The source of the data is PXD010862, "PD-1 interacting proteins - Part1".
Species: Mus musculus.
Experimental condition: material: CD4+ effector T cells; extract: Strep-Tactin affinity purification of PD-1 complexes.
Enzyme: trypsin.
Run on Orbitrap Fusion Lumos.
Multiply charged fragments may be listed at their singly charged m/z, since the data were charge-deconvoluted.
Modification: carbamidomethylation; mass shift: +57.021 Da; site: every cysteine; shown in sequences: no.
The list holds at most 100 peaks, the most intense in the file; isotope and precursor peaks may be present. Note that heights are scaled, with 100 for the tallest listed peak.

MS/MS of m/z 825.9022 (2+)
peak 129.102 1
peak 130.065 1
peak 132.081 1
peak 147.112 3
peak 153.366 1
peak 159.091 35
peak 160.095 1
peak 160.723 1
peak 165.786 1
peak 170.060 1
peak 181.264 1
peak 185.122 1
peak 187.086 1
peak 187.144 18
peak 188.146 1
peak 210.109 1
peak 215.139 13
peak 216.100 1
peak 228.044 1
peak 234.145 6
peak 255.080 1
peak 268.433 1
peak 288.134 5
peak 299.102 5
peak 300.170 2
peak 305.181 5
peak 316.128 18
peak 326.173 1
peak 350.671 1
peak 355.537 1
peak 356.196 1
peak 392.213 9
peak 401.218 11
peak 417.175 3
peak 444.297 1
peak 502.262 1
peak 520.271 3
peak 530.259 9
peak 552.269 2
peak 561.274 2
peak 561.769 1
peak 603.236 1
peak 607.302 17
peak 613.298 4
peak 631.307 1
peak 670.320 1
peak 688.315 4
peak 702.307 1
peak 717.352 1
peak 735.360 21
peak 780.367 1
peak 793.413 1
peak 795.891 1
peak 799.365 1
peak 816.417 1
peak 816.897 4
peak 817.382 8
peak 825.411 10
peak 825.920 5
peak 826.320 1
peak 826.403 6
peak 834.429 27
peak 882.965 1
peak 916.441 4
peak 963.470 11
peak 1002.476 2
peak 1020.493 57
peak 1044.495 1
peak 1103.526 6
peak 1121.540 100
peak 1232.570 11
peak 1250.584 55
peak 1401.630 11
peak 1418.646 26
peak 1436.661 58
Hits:
1) TLWETGEVQSQSASK (very high, 99%)
Modified residues: none | Molecular formula: C70H111N19O27 | Calculated mass: 1649.7897 Da | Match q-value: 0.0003 | Species: Mus musculus | Neutral mass: 1649.790 Da | Stretches of unproven order: T1-L2
Labelled peaks:
147.11 → y1
234.15 → y2
305.18 → y3
392.21 → y4
520.27 → y5
607.30 → y6
735.36 → y7
834.43 → y8
963.47 → y9
1020.49 → y10
1121.54 → y11
561.27 → y11^2
1250.58 → y12
1436.66 → y13
215.14 → b2
401.22 → b3
530.26 → b4
631.31 → b5
916.44 → b8
1044.50 → b9
129.10 → y1-H2O
502.26 → y5-H2O
717.35 → y7-H2O
816.42 → y8-H2O
1002.48 → y10-H2O
1103.53 → y11-H2O
552.27 → y11-H2O^2
1232.57 → y12-H2O
1418.65 → y13-H2O
613.30 → b5-H2O
670.32 → b6-H2O
799.37 → b7-H2O
187.14 → a2
816.90 → prec-H2O^2
288.13 → int. WE-CO
300.17 → int. LW
316.13 → int. WE
417.18 → int. WET
159.09 → imm(W)
160.10 → imm(W) isotope
188.15 → a2 isotope